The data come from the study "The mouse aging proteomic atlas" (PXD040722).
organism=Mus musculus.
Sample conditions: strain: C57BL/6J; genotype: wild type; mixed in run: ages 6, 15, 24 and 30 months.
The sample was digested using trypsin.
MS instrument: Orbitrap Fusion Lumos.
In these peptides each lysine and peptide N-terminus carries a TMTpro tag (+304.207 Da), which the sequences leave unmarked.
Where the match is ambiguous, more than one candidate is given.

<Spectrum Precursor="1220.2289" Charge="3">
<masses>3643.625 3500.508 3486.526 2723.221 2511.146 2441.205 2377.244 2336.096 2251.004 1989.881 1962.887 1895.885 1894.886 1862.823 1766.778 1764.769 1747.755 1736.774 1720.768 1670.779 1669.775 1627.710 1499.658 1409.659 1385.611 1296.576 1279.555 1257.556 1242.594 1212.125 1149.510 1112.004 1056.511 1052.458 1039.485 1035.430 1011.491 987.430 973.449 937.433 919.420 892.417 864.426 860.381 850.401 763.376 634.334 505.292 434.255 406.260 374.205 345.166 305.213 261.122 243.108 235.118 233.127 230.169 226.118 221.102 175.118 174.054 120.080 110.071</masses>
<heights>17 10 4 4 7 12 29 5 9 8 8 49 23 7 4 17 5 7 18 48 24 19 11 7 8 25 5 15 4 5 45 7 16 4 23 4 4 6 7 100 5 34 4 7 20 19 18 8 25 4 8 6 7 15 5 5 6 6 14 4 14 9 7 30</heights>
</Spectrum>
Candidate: EAEEEFW[Dioxidation]QNQHPQPYIFPDSPGGTSFER [probable]
Modifications: dioxidation on W7; Theoretical neutral mass: 3657.6609 Da; Precursor mass error: +1.1 ppm; Share of listed intensity explained: 71%; Bonds covered: 20 of 27; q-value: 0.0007; Protein: NADH dehydrogenase [ubiquinone] 1 beta subcomplex subunit 9 (Ndufb9, Q9CQJ8); Location: 66-93; Taxon: Mus musculus; Observed mass: 3657.665 Da
Peak identities: 937.433 = y9 | 1895.885 = y17 isotope | 1149.510 = y11 | 892.417 = b5 | 110.071 = Imm-H | 434.255 = b1 | 1296.576 = y12 | 1669.775 = y15 | 1039.485 = b6 | 1894.886 = y17 | 850.401 = y8 | 763.376 = b4 | 1627.710 = b10 | 634.334 = b3 | 1764.769 = b11 | 1257.556 = b7 | 261.122 = y4-NH3^2+ | 226.118 = y3^2+ | 175.118 = y1 | 1499.658 = b9 | 505.292 = b2 | 1385.611 = b8 | 374.205 = internal PYI | 1989.881 = b13 | 1409.659 = y13 | 305.213 = whole tag | 120.080 = Imm-F | 1736.774 = a11 | 919.420 = y9-H2O | 235.118 = internal HP | 1747.755 = b11-NH3 | 243.108 = internal QN | 1279.555 = y12-NH3 | 406.260 = a1 | 864.426 = a5 | 1052.458 = y10 | 1035.430 = y10-NH3 | 1011.491 = a6